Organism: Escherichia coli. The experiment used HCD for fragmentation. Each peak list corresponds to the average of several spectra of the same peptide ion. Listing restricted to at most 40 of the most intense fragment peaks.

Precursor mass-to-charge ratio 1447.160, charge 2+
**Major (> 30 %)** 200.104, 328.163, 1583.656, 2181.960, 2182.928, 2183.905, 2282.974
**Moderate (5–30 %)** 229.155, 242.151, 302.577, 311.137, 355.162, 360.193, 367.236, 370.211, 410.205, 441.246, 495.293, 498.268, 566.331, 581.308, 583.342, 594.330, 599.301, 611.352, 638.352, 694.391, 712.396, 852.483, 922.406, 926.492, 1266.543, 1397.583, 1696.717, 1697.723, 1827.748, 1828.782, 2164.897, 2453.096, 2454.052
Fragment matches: y8 = 922.41, y11 +SQE = 1266.54, y12 +M = 1397.58, y14 +GE = 1583.66, y15 +I = 1696.72, y20 = 2282.97, b2 +AQ = 200.10, b3 +Q = 328.16, b4 +L = 441.25, b5 +G = 498.27, b6 +I = 611.35, b7 +T = 712.40, b22 = 2453.10, y19-NH3 = 2164.90, b3-NH3 = 311.14, b6-NH3 = 594.33, b7-H2O = 694.39, QL internal = 242.15, PEQ internal = 355.16, QQL internal = 370.21, y15 iso1 = 1697.72
Top candidate: AQQLGITPEQMIGEMSQEHQTDFAGF (confidence 0.99)
Mods: none; Matched intensity: 51%; Protein: Methionine--tRNA ligase (metG, P00959); Taxon: Escherichia coli; Order not shown by the fragments: A1-Q2, P8-M11, G13-E14, S16-E18, H19-D22, F23-F26